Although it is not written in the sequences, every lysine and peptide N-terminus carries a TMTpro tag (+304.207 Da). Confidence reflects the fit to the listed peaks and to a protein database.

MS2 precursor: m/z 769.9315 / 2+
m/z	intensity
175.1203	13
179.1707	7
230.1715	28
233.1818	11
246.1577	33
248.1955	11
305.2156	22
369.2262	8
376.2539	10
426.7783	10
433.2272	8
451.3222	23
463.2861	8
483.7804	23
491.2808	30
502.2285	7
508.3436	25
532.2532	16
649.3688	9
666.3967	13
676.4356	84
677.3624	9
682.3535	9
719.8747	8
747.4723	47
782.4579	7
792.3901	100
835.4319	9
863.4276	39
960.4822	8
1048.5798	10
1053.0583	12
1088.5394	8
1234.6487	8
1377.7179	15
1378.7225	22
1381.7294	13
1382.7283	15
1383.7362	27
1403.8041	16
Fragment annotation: y1 +K (451.3222) | y2 +G (508.3436) | y4 +PA (676.4356) | y5 +A (747.4723) | y7 +WD (1048.5798) | b2 +GE (491.2808) | b3 +W (677.3624) | b4 +D (792.3901) | b5 +A (863.4276) | b6 +P (960.4822) | b8 +AG (1088.5394) | a2 (463.2861) | a3 (649.3688) | a5 (835.4319) | whole tag (305.2156)
Peptide: GEWDAPAGK
Posterior probability: 0.99
Chemical formula: C57[13C]14H109N13[15N]4O20
Calculated monoisotopic mass: 1537.8386 Da
Error: +6.4 ppm
Share of listed intensity explained: 55%
Backbone bonds with an ion: 7 of 8
Source protein: Activated CDC42 kinase 1 (Tnk2, O54967)
Position in protein: 143-151
Precursor neutral mass: 1537.848 Da
Order taken from the database: G1-E2

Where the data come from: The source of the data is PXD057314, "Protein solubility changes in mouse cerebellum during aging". Source species: Mus musculus. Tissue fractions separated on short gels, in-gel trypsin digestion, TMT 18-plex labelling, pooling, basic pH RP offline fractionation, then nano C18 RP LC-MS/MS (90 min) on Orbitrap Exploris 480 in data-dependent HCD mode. Sample details: run type: fraction series; material: cerebellum; fraction: 64. The enzyme used for digestion was trypsin. Precursors were fragmented using HCD; instrument: Orbitrap Exploris 480.